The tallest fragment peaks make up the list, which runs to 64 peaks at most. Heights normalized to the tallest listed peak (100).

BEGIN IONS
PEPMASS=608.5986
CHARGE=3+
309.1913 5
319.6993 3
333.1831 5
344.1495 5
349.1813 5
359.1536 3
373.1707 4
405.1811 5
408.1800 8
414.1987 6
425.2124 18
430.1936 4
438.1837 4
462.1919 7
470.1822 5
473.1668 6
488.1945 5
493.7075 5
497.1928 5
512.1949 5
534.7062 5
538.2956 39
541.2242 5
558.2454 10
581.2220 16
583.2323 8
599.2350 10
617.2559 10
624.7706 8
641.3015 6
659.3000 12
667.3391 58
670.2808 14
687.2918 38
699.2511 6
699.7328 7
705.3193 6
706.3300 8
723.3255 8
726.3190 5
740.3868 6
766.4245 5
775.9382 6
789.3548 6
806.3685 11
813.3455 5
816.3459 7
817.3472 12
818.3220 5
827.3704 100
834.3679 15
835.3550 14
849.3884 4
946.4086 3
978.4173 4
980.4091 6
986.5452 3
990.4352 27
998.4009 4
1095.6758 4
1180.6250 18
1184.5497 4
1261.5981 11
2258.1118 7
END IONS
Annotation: b6++ 344.1495; internal DKD 359.1536; b3 373.1707; y6-H2O++ 405.1811; y3 425.2124; internal DKDA 430.1936; b4-H2O 470.1822; b4 488.1945; y4 538.2956; b5-H2O 541.2242; y9-NH3++ 624.7706; a6 659.3000; y5 667.3391; b6 687.2918; y11++ 726.3190; a7 806.3685; b7-H2O 816.3459; y6 827.3704; b7 834.3679; y7 990.4352
Proposed peptide: EDKDAQFYC[Carbamidomethyl]ELSYR
Est. probability: 99%
Mods: carbamidomethylation on C9; Explained intensity: 55%; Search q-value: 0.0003; Observed mass: 1822.774 Da

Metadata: Sample organism: Mus musculus. The study asks how loss of the transmembrane protein TMEM232 causes immotile, malformed sperm and male infertility in mice. Sperm from caudal epididymides of three Tmem232 knockout and three wild-type adult mice were compared by TMT-labelled quantitative proteomics. Recorded for this sample: material: sperm from caudal epididymis; time: 8 weeks old; multiplexed genotypes: Tmem232 knockout and wild type. The enzyme used for digestion was trypsin. The instrument in this experiment was timsTOF Pro. Peaks come from MaxQuant's processed lists, in which most multiply charged fragments are given as 1+.